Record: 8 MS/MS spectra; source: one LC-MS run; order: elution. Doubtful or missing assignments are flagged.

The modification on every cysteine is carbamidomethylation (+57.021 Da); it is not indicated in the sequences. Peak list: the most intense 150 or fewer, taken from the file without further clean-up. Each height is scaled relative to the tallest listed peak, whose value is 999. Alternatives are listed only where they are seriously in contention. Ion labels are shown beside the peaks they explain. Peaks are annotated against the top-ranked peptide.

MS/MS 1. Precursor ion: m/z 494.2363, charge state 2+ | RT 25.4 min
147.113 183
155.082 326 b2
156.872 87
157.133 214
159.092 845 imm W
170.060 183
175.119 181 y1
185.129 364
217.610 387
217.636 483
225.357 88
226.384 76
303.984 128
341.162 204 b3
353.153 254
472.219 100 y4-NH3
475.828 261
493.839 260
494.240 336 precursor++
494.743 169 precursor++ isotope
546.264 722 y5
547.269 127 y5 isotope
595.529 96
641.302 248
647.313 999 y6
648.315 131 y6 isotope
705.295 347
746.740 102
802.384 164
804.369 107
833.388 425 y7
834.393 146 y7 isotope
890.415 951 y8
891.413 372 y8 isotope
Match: PGWTGANER
Certainty: 0.99
Source protein: Nucleoside diphosphate kinase 3 (nme3, Q9PTF3); Location: 15-23; Order not fixed by the main ion series: G5-E8

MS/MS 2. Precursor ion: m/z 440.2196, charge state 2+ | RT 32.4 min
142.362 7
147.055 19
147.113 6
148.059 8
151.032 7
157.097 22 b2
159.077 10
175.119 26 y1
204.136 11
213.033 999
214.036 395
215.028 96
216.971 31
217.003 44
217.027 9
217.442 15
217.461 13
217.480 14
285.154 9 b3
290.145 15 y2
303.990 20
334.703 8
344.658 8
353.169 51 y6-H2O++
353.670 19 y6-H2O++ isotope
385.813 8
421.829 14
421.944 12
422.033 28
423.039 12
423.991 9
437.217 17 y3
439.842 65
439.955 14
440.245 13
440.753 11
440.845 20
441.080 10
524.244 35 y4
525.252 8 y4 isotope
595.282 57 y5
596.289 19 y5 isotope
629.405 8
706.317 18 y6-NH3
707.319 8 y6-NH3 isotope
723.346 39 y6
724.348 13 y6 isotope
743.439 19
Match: GVQASFDR
Certainty: 0.99
Source protein: Guanine nucleotide-binding protein G(T) subunit alpha-2 isoform X1 (gnat2, A0AC58G638); Location: 135-142; Order not fixed by the main ion series: G1-V2

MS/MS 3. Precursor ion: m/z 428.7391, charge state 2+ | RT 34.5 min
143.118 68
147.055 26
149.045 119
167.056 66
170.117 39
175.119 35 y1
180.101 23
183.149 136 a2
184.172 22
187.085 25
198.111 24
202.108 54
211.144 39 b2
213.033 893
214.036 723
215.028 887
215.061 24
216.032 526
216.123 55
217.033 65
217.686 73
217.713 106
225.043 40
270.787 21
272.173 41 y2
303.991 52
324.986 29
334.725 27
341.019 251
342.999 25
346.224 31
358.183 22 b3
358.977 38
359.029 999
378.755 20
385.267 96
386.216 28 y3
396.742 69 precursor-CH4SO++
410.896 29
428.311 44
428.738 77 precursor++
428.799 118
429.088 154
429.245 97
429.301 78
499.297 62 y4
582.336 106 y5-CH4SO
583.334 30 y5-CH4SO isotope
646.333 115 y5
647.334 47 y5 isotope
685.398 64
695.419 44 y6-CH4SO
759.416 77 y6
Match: PLM(ox)LNPR
Certainty: 0.90
Source protein: NAD-dependent malic enzyme, mitochondrial isoform X1 (me2, A0AC58JIG3); Location: 27-33; Order not fixed by the main ion series: none

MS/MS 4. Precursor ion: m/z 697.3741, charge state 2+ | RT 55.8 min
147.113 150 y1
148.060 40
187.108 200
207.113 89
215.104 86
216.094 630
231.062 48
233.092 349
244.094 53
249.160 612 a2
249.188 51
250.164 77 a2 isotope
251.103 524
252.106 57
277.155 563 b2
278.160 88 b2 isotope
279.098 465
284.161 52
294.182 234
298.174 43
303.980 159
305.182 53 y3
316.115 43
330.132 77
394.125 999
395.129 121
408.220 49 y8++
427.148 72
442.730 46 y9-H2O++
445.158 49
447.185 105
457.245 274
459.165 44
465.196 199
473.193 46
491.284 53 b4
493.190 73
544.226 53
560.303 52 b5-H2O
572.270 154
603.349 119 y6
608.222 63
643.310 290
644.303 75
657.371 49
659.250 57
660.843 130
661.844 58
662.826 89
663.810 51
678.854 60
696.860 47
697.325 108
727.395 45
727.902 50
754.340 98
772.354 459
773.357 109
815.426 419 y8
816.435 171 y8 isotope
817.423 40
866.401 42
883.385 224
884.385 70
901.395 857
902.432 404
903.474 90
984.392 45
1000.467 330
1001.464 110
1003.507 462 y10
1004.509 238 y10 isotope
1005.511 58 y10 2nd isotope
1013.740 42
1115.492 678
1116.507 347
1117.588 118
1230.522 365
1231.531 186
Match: YLITSPDGQLSAK with an M+1 precursor
Certainty: 0.99
Source protein: Rp1-like 1b (rp1l1b, E7F542); Location: 1998-2010; Order not fixed by the main ion series: Y1-L2, P6-D7, G8-L10, S11-A12

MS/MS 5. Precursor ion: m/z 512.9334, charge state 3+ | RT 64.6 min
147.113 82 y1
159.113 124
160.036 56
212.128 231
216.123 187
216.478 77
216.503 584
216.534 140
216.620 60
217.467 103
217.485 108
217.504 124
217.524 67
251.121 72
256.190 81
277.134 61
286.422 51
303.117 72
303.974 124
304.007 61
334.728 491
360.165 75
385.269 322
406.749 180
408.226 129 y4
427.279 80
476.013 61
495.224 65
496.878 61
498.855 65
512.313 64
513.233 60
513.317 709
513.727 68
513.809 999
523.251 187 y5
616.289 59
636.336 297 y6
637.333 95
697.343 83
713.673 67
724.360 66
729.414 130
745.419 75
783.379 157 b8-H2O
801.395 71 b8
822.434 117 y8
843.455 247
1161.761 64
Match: VFGHSSVSVLDGGFK with an M+1 precursor
Certainty: 0.90
Source protein: Sulfurtransferase (mpst, A4QP04); Location: 117-131; Order not fixed by the main ion series: V1-V7, G12-F14

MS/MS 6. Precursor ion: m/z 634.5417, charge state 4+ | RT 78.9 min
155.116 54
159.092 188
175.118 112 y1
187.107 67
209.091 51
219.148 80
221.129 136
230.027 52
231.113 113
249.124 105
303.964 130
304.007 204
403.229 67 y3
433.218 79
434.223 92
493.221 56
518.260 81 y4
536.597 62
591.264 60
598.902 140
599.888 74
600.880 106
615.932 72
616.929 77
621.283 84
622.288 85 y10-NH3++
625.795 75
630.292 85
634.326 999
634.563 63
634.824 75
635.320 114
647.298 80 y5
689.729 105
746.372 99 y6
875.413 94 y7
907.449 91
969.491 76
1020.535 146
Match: QFEYLNHMNPHTFEVEDLDR with an M+1 precursor
Certainty: 0.90
Source protein: Nucleobindin-2a isoform X1 (nucb2a, A0AC58FXX9); Location: 139-158; Order not fixed by the main ion series: Q1-F13, L18-D19

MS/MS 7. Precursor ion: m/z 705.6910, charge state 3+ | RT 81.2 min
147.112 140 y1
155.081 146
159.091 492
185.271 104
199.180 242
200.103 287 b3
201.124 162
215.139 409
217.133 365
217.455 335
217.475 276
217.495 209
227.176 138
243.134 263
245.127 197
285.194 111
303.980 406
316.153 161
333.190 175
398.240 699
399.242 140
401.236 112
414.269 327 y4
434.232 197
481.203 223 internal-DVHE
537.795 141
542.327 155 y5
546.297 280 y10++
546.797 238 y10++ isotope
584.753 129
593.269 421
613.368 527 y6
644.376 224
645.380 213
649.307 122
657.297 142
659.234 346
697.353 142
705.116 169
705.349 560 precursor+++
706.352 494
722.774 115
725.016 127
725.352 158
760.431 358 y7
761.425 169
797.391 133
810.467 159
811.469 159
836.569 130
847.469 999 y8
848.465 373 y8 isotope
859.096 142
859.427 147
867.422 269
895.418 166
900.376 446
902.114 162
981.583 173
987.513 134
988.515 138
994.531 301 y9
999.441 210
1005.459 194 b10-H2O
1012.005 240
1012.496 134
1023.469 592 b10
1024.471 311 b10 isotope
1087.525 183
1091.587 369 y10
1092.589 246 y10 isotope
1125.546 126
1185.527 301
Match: GAALDVHETEPFSFAQGPLK with an M+1 precursor
Certainty: 0.90
Source protein: C-terminal binding protein 2, like isoform X1 (ctbp2l, A0AC58GZD4); Location: 748-767; Order not fixed by the main ion series: G1-A3, L4-E10, G17-L19

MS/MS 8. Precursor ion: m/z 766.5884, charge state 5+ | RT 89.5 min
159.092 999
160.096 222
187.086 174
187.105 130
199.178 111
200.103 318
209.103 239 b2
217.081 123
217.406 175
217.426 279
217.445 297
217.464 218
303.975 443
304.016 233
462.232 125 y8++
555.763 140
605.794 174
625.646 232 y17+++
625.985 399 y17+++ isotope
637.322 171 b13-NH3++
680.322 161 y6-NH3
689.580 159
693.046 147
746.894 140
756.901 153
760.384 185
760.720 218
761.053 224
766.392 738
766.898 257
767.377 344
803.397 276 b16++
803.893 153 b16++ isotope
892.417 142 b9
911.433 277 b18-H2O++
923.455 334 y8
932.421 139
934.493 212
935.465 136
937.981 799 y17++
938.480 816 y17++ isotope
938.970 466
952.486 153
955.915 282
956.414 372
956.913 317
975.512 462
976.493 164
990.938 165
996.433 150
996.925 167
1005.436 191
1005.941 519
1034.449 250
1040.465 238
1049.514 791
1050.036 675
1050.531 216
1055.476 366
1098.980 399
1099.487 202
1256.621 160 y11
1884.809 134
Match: AHADTKPNGPTSISLDFSLPGVEHVYGIPEHADNLK with an M+2 precursor
Certainty: 0.60
Other possibilities: something else [0.40]

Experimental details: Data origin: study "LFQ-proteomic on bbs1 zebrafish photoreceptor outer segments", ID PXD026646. The sample originates from Danio rerio. Sample conditions: material: photoreceptor outer segments (retina); genotype: wild type sibling; time: adult, 5 months; extract: sucrose gradient enriched outer segments. The protease here was trypsin. Which instrument and fragmentation? Q Exactive HF and HCD.